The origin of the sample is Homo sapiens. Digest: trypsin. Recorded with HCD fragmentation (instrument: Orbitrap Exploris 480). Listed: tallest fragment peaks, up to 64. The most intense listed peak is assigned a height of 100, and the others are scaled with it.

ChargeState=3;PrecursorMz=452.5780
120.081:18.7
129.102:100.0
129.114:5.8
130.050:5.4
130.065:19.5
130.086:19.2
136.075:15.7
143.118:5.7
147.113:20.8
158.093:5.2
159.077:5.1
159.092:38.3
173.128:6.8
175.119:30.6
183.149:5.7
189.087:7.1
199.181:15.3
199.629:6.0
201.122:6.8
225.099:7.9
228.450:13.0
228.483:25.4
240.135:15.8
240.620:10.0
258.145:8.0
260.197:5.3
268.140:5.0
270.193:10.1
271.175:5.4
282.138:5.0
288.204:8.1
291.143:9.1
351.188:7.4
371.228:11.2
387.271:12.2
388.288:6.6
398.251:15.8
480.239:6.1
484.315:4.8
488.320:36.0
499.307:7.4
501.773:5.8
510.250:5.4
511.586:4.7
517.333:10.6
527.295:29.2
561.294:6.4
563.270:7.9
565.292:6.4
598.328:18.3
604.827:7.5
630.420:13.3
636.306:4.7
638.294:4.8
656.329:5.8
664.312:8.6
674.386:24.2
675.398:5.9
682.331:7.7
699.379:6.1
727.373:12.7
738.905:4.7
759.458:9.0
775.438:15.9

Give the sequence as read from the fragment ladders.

For the precursor at m/z 452.5780 in charge state 3+, the neutral mass is 1354.712 Da.

From a start of water plus a proton (19.018), the y ions read from the C-terminal end:
y1 175.119: +156.101 = R
y2 288.204: +113.085 = L/I
y3 387.271: +99.067 = V
y4 488.320: +101.049 = T
y6 775.438: +287.118 = a gap, perhaps T + W
Whole peptide (MH+) minus the last y ion: 580.28 = an unassigned stretch

b ions in order from the N-terminus, measured from a proton (1.007):
b ion 351.188: +350.181 = an unassigned stretch
b ion 480.239: +129.051 = E
b ion 682.331: +202.092 = a gap, perhaps A + M, or C + V, or T + T

From b 480.239, y 775.438 and the neutral mass: 101.05 = T
From b 682.331, y 775.438 and the neutral mass: 101.04 = T
From b 682.331, y 488.320 and the neutral mass: 186.08 = W

Sequence with mass gaps: (350.181 Da)ETTWTVLR. Any L could be I.

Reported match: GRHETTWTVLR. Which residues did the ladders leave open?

350.181 Da is GRH, whose residues add up to 350.181.
Total: 1354.711 Da calculated, 1354.712 Da from the precursor.

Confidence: very strong
Ion assignments: 129.114 = Imm-R, 158.093 = y1-NH3, 159.092 = Imm-W, 175.119 = y1, 240.620 = b4 2+, 271.175 = y2-NH3, 282.138 = b5-H2O 2+, 288.204 = y2, 291.143 = b5 2+, 351.188 = b3, 387.271 = y3, 480.239 = b4, 488.320 = y4, 563.270 = b5-H2O, 664.312 = b6-H2O, 682.331 = b6, 775.438 = y6
Likely co-fragmented peptide: RLQEAELEKLK (3+), giving 147.113 = y1, 260.197 = y2, 270.193 = b2, 398.251 = b3, 517.333 = y4, 527.295 = b4, 598.328 = b5, 630.420 = y5, 727.373 = b6, 759.458 = y6